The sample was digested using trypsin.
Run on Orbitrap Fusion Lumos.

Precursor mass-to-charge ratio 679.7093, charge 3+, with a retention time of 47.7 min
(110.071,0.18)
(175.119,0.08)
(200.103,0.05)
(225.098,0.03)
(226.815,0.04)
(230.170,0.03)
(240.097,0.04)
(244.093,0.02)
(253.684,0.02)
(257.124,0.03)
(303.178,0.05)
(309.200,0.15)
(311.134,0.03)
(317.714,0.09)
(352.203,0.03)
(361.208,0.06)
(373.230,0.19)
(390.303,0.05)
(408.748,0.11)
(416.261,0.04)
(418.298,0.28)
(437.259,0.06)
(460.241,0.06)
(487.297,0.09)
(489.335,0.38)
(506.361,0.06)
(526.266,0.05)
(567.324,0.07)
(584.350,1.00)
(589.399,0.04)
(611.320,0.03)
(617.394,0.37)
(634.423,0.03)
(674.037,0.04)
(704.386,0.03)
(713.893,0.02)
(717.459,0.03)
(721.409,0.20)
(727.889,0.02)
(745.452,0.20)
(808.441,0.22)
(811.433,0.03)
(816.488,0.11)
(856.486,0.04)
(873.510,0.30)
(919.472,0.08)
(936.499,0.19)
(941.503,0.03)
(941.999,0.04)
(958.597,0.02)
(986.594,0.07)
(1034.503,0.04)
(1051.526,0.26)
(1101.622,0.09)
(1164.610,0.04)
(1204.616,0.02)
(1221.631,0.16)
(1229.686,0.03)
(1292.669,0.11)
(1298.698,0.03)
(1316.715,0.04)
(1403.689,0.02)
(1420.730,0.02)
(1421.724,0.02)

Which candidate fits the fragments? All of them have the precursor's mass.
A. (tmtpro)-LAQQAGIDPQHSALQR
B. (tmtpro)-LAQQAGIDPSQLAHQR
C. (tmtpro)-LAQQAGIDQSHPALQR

C
b and y ions that find a matching peak: 21 for A, 18 for B and 27 for C.

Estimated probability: 99%
Matched peaks: y1 at 175.119, y2 at 303.178, y3 at 416.261, y4 at 487.297, y5 at 584.350, y6 at 721.409, y6^2 at 361.208, y7 at 808.441, y8 at 936.499, y9 at 1051.526, y9^2 at 526.266, y10 at 1164.610, y11 at 1221.631, y11^2 at 611.320, y12 at 1292.669, y13 at 1420.730, b1 at 418.298, b2 at 489.335, b3 at 617.394, b4 at 745.452, b5 at 816.488, b6 at 873.510, b7 at 986.594, b8 at 1101.622, b9 at 1229.686, b10 at 1316.715, b13^2 at 811.433, y5-NH3 at 567.324, y6-NH3 at 704.386, y8-NH3 at 919.472, y8-NH3^2 at 460.241, y9-NH3 at 1034.503, y11-NH3 at 1204.616, y13-NH3 at 1403.689, b6-NH3 at 856.486, b10-H2O at 1298.698, a1 at 390.303, a3 at 589.399, a4 at 717.459, a7 at 958.597, precursor-NH3^3 at 674.037, int AQ at 200.103, int SH at 225.098, int DQ at 244.093, int QQ at 257.124, imm. H at 110.071, y13+i at 1421.724